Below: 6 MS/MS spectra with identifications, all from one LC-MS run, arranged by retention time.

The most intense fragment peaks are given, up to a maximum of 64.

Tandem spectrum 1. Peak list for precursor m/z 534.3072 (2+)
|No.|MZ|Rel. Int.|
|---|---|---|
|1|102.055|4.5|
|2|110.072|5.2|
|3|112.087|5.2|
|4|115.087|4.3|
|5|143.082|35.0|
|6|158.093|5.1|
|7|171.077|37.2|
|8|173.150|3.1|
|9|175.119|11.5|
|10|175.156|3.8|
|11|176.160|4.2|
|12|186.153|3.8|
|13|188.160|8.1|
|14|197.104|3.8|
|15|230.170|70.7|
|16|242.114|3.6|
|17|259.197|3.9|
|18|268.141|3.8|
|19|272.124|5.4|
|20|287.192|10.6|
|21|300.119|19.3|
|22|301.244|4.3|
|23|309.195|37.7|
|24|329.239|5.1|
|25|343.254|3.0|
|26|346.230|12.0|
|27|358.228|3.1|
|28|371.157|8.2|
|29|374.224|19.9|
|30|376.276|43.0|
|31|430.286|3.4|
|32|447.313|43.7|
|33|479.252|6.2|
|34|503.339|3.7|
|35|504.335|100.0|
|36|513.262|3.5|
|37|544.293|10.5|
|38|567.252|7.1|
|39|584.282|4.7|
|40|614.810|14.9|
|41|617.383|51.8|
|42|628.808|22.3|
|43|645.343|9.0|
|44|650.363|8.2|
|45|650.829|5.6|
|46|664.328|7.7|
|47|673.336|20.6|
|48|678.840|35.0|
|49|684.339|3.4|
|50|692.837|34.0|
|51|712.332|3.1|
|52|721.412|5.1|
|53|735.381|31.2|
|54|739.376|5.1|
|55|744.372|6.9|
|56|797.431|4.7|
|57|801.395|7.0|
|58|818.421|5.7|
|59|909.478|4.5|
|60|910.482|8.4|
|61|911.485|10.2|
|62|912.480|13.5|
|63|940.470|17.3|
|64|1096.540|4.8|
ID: (+229.16)-VTYGATAR
Conf.: 0.90
Neutral mass: 1066.600 Da
Annotation:
175.119 → y(1) +R
739.376 → y(7)
329.239 → b(1) +(+229.16)-V
430.286 → b(2) +T
650.363 → b(4) +YG
721.412 → b(5) +A
158.093 → y(1)-17
301.244 → a(1)
112.087 → immonium R-17
230.170 → tag ion

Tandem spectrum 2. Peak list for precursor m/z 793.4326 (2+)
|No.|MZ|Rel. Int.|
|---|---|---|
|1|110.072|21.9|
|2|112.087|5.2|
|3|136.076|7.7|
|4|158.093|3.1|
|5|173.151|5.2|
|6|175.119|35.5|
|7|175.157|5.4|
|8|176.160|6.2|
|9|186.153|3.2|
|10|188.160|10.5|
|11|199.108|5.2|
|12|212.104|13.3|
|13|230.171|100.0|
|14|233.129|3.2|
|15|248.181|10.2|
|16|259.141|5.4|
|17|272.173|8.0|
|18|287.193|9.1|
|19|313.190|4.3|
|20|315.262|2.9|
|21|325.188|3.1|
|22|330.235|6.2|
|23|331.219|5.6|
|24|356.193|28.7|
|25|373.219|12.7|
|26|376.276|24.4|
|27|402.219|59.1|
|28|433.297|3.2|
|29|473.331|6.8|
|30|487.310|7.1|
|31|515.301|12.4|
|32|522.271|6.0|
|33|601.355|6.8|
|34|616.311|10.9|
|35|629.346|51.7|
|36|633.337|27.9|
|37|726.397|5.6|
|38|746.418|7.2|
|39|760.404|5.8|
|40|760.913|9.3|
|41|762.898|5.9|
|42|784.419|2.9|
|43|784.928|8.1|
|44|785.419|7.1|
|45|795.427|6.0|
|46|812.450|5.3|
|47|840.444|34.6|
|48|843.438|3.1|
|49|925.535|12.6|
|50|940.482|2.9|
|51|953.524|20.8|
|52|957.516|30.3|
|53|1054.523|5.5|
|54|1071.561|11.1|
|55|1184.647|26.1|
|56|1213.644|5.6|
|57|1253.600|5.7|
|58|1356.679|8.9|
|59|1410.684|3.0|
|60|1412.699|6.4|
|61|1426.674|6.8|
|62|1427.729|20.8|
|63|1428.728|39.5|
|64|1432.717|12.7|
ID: (+229.16)-GDINPNIPYPTR
Conf.: 0.99
Neutral mass: 1584.851 Da
Annotation:
175.119 → y(1) +R
373.219 → y(3) +PT
633.337 → y(5) +PY
746.418 → y(6) +I
957.516 → y(8) +PN
1071.561 → y(9) +N
1184.647 → y(10) +I
287.193 → b(1) +(+229.16)-G
402.219 → b(2) +D
515.301 → b(3) +I
629.346 → b(4) +N
726.397 → b(5) +P
840.444 → b(6) +N
953.524 → b(7) +I
1213.644 → b(9) +PY
158.093 → y(1)-17
259.141 → y(2)-17
356.193 → y(3)-17
616.311 → y(5)-17
843.438 → y(7)-17
940.482 → y(8)-17
487.310 → a(3)
601.355 → a(4)
812.450 → a(6)
925.535 → a(7)
199.108 → int(PT)
212.104 → int(NP)
325.188 → int(INP)
112.087 → immonium R-17
136.076 → immonium Y
230.171 → tag ion

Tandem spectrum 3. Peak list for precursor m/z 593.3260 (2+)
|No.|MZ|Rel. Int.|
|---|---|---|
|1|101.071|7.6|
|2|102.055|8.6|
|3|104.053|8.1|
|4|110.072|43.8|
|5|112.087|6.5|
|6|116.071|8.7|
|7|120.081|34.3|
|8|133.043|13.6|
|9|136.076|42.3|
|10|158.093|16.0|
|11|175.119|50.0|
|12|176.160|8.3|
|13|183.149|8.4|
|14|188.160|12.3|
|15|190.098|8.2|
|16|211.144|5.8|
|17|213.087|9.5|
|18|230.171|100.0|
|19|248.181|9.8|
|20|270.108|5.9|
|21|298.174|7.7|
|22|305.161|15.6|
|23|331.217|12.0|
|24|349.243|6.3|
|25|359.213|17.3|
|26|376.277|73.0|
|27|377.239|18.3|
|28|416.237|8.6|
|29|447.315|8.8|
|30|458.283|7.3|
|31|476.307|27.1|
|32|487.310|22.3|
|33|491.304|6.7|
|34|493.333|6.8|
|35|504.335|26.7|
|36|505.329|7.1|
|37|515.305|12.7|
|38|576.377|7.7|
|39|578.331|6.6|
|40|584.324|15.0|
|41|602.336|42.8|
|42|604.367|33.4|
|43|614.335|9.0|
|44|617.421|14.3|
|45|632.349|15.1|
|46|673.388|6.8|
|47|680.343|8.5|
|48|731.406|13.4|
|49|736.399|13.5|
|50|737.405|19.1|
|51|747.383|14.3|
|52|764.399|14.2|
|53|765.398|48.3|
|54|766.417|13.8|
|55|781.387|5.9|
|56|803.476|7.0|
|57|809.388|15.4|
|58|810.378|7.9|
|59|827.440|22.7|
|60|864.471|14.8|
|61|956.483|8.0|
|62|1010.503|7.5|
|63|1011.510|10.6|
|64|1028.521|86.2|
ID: (+229.16)-EGVSYVFR
Conf.: 0.99
Neutral mass: 1184.637 Da
Annotation:
175.119 → y(1) +R
584.324 → y(4) +YVF
827.440 → y(7) +GVS
359.213 → b(1) +(+229.16)-E
416.237 → b(2) +G
515.305 → b(3) +V
602.336 → b(4) +S
765.398 → b(5) +Y
864.471 → b(6) +V
158.093 → y(1)-17
305.161 → y(2)-17
747.383 → b(5)-18
331.217 → a(1)
487.310 → a(3)
737.405 → a(5)
102.055 → immonium E
112.087 → immonium R-17
120.081 → immonium F
136.076 → immonium Y
230.171 → tag ion

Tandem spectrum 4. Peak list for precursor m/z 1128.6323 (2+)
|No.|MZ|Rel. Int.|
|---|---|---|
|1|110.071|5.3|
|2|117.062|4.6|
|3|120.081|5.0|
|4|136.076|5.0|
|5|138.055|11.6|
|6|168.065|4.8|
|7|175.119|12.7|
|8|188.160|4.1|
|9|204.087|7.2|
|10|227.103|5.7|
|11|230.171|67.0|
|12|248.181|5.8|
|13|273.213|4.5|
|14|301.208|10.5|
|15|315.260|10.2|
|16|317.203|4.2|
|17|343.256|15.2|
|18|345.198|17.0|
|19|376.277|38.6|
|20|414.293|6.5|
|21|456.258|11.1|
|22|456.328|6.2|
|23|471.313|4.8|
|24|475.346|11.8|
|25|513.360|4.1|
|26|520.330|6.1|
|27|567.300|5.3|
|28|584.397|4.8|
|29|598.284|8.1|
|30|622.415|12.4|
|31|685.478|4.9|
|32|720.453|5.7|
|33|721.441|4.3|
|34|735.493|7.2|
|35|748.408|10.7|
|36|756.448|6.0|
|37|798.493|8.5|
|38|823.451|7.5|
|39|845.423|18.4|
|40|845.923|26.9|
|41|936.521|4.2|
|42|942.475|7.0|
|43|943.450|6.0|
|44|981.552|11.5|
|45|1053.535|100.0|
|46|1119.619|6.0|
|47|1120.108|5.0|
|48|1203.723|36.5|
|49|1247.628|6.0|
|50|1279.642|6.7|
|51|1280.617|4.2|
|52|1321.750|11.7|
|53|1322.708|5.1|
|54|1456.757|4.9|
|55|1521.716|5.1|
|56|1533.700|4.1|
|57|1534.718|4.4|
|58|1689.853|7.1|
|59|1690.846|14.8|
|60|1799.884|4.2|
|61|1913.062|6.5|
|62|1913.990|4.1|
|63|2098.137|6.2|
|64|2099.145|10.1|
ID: (+42.01)-SGLRPGTQVDPEIELFVK(+229.16)
Conf.: 0.90
Neutral mass: 2255.250 Da
Annotation:
376.277 → y(1) +K(+229.16)
475.346 → y(2) +V
622.415 → y(3) +F
735.493 → y(4) +L
1203.723 → y(8)
456.258 → b(4)
1053.535 → b(10)
1279.642 → b(12) +PE
1119.619 → prec-18^2
1120.108 → prec-17^2
598.284 → int(PGTQVD)
120.081 → immonium F
230.171 → tag ion

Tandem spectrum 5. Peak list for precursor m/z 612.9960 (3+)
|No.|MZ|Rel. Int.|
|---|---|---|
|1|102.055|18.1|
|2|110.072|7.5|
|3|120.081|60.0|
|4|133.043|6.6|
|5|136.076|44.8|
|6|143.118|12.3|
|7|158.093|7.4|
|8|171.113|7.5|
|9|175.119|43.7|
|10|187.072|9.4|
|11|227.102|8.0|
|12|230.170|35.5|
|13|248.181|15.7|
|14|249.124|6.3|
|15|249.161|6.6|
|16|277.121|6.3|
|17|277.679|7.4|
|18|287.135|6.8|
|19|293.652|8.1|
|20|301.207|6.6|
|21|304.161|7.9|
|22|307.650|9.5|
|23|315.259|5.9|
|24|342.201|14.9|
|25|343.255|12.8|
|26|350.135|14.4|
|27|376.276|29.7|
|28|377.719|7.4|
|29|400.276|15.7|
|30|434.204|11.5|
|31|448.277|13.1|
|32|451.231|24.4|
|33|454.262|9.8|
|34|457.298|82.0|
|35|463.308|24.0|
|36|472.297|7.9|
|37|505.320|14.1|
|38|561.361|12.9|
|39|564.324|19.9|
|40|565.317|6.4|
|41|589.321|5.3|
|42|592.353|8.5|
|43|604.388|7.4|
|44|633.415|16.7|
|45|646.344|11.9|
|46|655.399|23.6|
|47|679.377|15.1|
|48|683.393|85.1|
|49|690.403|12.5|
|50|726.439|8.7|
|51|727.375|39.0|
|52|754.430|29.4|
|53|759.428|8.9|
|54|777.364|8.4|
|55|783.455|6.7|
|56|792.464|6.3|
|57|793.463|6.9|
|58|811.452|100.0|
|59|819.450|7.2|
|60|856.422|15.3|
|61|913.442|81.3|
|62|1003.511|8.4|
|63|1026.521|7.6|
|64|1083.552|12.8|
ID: (+229.16)-LGGPEAGLGEYLFER
Conf.: 0.99
Neutral mass: 1835.966 Da
Annotation:
175.119 → y(1) +R
304.161 → y(2) +E
451.231 → y(3) +F
727.375 → y(5) +YL
856.422 → y(6) +E
913.442 → y(7) +G
1026.521 → y(8) +L
1083.552 → y(9) +G
343.255 → b(1) +(+229.16)-L
400.276 → b(2) +G
457.298 → b(3) +G
683.393 → b(5) +PE
754.430 → b(6) +A
811.452 → b(7) +G
158.093 → y(1)-17
287.135 → y(2)-17
434.204 → y(3)-17
315.259 → a(1)
655.399 → a(5)
726.439 → a(6)
783.455 → a(7)
143.118 → int(GL-28)
171.113 → int(GL)
187.072 → int(GE)
227.102 → int(PE)
249.124 → int(FE-28)
277.121 → int(FE)
350.135 → int(GEY)
102.055 → immonium E
120.081 → immonium F
136.076 → immonium Y
230.170 → tag ion

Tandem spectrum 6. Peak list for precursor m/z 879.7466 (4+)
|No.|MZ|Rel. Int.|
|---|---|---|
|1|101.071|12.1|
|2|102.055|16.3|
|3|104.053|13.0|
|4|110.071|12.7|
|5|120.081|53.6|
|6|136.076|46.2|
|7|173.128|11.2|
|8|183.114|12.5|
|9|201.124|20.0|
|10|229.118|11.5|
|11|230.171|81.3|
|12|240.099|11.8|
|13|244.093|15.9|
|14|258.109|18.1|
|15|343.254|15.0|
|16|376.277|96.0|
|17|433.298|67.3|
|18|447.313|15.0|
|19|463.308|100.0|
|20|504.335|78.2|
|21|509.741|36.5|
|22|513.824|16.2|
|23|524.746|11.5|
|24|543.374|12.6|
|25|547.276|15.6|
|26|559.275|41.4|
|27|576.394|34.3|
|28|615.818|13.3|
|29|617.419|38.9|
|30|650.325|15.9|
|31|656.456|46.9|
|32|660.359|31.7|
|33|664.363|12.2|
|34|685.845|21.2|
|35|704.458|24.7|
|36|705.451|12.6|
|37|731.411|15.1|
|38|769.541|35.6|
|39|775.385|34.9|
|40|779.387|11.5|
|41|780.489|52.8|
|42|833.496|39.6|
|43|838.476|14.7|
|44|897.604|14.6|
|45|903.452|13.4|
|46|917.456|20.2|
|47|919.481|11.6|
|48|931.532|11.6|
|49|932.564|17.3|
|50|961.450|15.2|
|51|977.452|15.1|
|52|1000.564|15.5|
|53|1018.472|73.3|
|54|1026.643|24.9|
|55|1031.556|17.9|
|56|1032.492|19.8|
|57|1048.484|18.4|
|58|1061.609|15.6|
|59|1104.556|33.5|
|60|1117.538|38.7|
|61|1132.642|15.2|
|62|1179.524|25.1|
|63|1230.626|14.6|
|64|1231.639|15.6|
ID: (+229.16)-LVTLLQEVDTIEQETIK(+229.16)PLDDC(+57.02)QK(+229.16)
Conf.: 0.99
Neutral mass: 3514.957 Da
Annotation:
376.277 → y(1) +K(+229.16)
504.335 → y(2) +Q
664.363 → y(3) +C(+57.02)
779.387 → y(4) +D
1104.556 → y(7) +PLD
731.411 → y(8)^2 +K(+229.16)
838.476 → y(10)^2 +TI
1031.556 → y(13)^2 +EQE
343.254 → b(1) +(+229.16)-L
543.374 → b(3) +VT
656.456 → b(4) +L
769.541 → b(5) +L
897.604 → b(6) +Q
1026.643 → b(7) +E
101.071 → immonium Q
102.055 → immonium E
230.171 → tag ion

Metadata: Sample: Homo sapiens. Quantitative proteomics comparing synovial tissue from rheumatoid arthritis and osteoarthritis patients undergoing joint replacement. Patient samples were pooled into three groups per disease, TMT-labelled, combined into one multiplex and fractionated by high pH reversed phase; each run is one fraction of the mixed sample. Synovial tissue lysed in SDT buffer (SDS, Tris, DTT), trypsin digestion, TMT labelling, high pH reversed-phase fractionation into fractions, LC-MS/MS on Q Exactive. The sample: run type: fraction series; material: synovial tissue; mixed groups: rheumatoid arthritis pools and osteoarthritis pools; extract: high pH reversed-phase peptide fraction. The proteins were cleaved with trypsin. Recorded with HCD fragmentation (instrument: Q Exactive).